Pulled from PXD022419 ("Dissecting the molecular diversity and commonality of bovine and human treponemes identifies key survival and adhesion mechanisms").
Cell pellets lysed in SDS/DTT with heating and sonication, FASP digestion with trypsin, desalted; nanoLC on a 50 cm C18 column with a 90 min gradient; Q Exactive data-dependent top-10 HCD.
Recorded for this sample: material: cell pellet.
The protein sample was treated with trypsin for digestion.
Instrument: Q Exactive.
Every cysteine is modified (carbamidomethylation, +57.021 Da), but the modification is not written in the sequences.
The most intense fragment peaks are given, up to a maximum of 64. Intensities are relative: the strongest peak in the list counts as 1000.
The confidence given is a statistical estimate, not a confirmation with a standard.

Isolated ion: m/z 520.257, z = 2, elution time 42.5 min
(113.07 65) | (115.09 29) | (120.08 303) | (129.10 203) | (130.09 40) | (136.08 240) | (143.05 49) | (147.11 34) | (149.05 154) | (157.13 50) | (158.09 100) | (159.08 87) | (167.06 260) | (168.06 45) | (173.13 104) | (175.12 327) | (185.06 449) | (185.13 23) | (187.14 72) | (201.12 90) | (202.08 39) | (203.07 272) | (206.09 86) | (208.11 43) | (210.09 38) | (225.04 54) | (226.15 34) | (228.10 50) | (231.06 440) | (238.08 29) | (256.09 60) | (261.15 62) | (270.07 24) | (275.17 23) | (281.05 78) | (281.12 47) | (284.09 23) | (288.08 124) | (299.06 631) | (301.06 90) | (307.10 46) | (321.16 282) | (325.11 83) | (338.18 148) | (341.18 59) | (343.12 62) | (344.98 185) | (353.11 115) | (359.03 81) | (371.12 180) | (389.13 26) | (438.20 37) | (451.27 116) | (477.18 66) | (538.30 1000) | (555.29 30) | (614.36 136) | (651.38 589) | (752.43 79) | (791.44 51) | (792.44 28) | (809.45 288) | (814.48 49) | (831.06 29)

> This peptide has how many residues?
It has 9 residues.

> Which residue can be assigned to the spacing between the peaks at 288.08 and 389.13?
That is a gap of 101.05, so it matches threonine (T) (residue mass 101.05).

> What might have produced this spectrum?
  DDGTISIYR 99%

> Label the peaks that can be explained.
136.08 imm. Y; 158.09 y1-NH3+; 159.08 internal-GT; 173.13 internal-IS-CO; 175.12 y1+; 201.12 internal-IS; 203.07 a2+; 231.06 b2+; 270.07 b3-H2O+; 288.08 b3+; 321.16 y2-NH3+; 338.18 y2+; 371.12 b4-H2O+; 389.13 b4+; 451.27 y3+; 538.30 y4+; 651.38 y5+; 752.43 y6+; 791.44 y7-H2O+; 809.45 y7+

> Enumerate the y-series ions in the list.
y1, y2, y3, y4, y5, y6 and y7.

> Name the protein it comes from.
Bacterial repeat domain-containing protein (FUT82_15420, A0AAE6IWE7, Treponema phagedenis), residues 373 to 381 (other genes whose proteins hold it: 1).

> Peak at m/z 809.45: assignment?
Peak at m/z 809.45, assigned y7+: the last 7 residues (GTISIYR), charge 1+.